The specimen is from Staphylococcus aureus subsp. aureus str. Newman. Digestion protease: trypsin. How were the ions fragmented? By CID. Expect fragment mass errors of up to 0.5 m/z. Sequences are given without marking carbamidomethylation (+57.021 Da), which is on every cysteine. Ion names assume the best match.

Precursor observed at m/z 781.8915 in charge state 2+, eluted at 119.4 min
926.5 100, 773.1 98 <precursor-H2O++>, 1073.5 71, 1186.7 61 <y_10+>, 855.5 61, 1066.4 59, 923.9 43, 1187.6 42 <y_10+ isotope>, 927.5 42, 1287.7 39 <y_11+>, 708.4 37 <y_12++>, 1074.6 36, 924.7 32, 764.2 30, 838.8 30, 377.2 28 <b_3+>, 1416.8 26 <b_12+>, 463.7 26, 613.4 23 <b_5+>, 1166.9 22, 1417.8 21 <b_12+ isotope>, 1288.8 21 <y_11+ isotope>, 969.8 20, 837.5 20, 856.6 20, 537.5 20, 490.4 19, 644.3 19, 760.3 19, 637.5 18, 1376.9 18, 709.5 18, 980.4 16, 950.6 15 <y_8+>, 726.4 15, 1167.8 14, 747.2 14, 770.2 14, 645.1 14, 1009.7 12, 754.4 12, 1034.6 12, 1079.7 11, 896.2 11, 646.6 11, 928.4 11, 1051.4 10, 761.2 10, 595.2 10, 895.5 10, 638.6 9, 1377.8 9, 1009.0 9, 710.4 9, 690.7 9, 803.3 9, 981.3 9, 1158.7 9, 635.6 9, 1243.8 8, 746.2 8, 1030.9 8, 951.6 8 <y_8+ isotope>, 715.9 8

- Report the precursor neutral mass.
  The neutral mass is 1561.768 Da, from (m/z − 1.00728) × 2.

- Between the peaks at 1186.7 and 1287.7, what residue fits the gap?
  Delta = 101.0; match: threonine (T) (residue mass 101.0).

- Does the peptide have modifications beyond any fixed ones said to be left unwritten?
  Yes. To be listed: oxidation on M1.

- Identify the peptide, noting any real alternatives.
  #1 M(ox)QTHVRSFNAVEK	90%

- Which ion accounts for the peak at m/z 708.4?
  Identity of m/z 708.4: y_12++ - the last 12 residues (QTHVRSFNAVEK), charge 2+.

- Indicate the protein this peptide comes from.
  Chromosome partitioning ATPase (NCTC10702_00013, A0A380EA55), residues 1 to 13.

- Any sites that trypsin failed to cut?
  Missed sites: 1, after R6.